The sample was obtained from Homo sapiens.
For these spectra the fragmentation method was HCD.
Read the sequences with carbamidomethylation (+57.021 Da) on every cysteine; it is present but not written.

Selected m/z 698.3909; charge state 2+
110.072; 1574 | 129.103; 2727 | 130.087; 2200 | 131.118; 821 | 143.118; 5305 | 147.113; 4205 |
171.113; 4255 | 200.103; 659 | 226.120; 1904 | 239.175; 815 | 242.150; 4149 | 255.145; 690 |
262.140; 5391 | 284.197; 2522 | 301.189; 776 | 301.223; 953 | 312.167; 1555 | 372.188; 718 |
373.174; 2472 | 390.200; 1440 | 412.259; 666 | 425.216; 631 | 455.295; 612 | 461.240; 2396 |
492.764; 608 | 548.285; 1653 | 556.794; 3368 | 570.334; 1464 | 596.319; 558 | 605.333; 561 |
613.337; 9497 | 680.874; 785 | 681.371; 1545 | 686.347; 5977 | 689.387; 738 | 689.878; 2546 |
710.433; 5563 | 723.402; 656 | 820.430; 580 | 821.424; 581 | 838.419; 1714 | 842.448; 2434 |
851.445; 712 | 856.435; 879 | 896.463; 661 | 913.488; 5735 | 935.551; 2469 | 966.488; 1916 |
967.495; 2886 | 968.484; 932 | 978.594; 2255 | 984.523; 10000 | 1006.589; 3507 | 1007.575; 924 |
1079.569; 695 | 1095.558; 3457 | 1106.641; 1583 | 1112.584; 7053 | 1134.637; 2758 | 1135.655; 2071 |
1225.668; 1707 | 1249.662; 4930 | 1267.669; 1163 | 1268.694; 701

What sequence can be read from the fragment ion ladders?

The neutral mass is 1394.767 Da for the 2+ precursor at m/z 698.3909.

The y series is read from the C-terminus and starts from water plus a proton (19.018):
y1 147.113: +128.095 = K
y2 262.140: +115.027 = D
y3 390.200: +128.060 = Q
y4 461.240: +71.040 = A
y6 686.347: +225.107 = a gap, perhaps P + Q
y7 842.448: +156.101 = R
y8 913.488: +71.040 = A
y9 984.523: +71.035 = A
y10 1112.584: +128.061 = Q
y11 1225.668: +113.084 = L/I
Subtract the last y ion from the whole peptide (MH+): 170.11 = a gap, perhaps A + V, or G + L/I

b fragments, read from the N-terminus, starting with one proton (1.007):
b2 171.113: +170.106 = a gap, perhaps A + V, or G + L/I
b3 284.197: +113.084 = L/I
b4 412.259: +128.062 = Q
b? 710.433: +298.174 = an unresolved gap
b? 935.551: +225.118 = a gap, perhaps P + Q
b? 1006.589: +71.038 = A
b? 1134.637: +128.048 = Q
b? 1249.662: +115.025 = D
MH+ minus water minus the last b ion: 128.10 = K

That gives [170.106 Da]LQAAR[225.118 Da]AQDK; these steps do not settle the rest. Leu and Ile weigh the same, so both are written L.

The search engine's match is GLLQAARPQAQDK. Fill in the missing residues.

- GL: calculated 170.106, observed 170.106
- PQ: calculated 225.111, observed 225.118
Calculated mass 1394.763 Da; observed 1394.767 Da.

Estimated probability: 0.99
Assignments:
y1-H2O: 129.10
y1-NH3: 130.09
a2: 143.12
y1: 147.11
b2: 171.11
int(QA): 200.10
int(PQ): 226.12
int(LQ): 242.15
y2: 262.14
b3: 284.20
y3-H2O: 372.19
y3-NH3: 373.17
y3: 390.20
b4: 412.26
int(PQAQ): 425.22
y4: 461.24
y9 2+: 492.76
y10-NH3 2+: 548.29
y10 2+: 556.79
y11 2+: 613.34
y6: 686.35
precursor-H2O 2+: 689.39
precursor-NH3 2+: 689.88
b7: 710.43
y7: 842.45
y8-NH3: 896.46
y8: 913.49
b9: 935.55
y9-NH3: 967.50
y9: 984.52
b10: 1006.59
y10-NH3: 1095.56
a11: 1106.64
y10: 1112.58
b11: 1134.64
y11: 1225.67
b12: 1249.66